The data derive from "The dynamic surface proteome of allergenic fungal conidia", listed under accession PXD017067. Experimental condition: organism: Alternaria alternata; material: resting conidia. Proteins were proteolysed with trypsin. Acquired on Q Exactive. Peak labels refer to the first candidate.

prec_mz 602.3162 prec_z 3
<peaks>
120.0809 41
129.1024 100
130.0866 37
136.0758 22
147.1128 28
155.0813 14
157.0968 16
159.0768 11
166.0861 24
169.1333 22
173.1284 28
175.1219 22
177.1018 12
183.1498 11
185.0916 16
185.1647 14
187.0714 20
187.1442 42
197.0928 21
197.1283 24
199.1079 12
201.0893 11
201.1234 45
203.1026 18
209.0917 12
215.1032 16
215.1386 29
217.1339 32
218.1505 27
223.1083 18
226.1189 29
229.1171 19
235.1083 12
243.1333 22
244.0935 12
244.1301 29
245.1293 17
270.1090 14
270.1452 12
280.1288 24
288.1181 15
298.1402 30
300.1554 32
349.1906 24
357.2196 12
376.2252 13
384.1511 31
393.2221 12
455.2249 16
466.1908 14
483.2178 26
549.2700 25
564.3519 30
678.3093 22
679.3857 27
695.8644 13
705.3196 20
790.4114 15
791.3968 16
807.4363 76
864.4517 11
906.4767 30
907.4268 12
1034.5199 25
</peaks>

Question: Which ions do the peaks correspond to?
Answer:
- 147.1128: y1 +K
- 218.1505: y2 +A
- 349.1906: y3 +M
- 549.2700: y5 +AE
- 678.3093: y6 +E
- 791.3968: y7 +I
- 1034.5199: y9 +KD
- 695.8644: y12++ +DKI
- 215.1032: b2 +[Acetyl]-AT
- 129.1024: y1-H2O
- 130.0866: y1-NH3
- 201.1234: y2-NH3
- 197.0928: b2-H2O
- 298.1402: b3-H2O

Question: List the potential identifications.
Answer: {"[Acetyl]-ATTVDKIKDIEAEMAK": 0.99}

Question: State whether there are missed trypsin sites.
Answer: It contains 2, located after K6 and K8.

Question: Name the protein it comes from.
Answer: GTP binding protein-like protein (CC77DRAFT_984267, A0A177DUK1, Alternaria alternata), residues 2 to 17.

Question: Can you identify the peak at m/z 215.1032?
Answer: It is b2 at m/z 215.1032: the first 2 residues (AT), charge 1+.

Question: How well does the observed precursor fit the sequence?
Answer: The calculated m/z comes out at 602.3169, for an error of -1.1 ppm.